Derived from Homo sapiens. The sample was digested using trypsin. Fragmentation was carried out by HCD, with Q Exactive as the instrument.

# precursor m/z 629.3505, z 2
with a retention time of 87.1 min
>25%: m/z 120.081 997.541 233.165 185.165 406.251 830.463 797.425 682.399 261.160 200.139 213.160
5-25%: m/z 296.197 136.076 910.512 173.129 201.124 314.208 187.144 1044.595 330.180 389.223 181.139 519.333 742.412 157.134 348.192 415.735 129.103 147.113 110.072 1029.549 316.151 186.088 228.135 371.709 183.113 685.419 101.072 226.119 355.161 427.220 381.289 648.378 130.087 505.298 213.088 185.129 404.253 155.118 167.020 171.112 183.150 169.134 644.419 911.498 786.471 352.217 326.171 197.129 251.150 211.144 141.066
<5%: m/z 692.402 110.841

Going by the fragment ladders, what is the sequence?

Converting the precursor at m/z 629.3505 (2+) to neutral mass gives 1256.686 Da.

The y-ion series, read from the C-terminus, with a start of 19.018 (water plus a proton):
y1 181.139: +162.121 = R(+6.02)
y3 406.251: +225.112 = a gap that may be P + Q (this step gives no order)
y4 519.333: +113.082 = L/I
y5 682.399: +163.066 = Y
y6 797.425: +115.026 = D
y7 910.512: +113.087 = L/I
y8 997.541: +87.029 = S
The whole peptide (MH+) lies 260.15 above the last y ion, matching a gap that may be F + L/I (this step gives no order)

b ladder, read from the N-terminal end, beginning with a proton (1.007):
b2 261.160: +260.153 = a gap that may be F + L/I (this step gives no order)
b3 348.192: +87.032 = S

What the steps support is (260.153 Da)SLDYL(225.112 Da)R(+6.02); they leave the rest open. L stands for leucine or isoleucine, which have the same mass.

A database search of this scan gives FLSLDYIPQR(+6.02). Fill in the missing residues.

FL weighs 260.152, for the gap of 260.153.
PQ weighs 225.111, for the gap of 225.112.
The peptide's calculated mass is 1256.686 Da.

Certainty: firm
What each peak is: 101.072: imm. Q, 120.081: imm. F, 136.076: imm. Y, 173.129: int(LS-28), 181.139: y1, 183.113: int(LS-18), 183.150: int(IP-28), 201.124: int(LS), 211.144: int(IP), 226.119: int(PQ), 233.165: a2, 261.160: b2, 296.197: int(LSL-18), 314.208: int(LSL), 316.151: int(SLD), 330.180: b3-18, 348.192: b3, 389.223: y3-17, 406.251: y3, 519.333: y4, 682.399: y5, 797.425: y6, 910.512: y7, 997.541: y8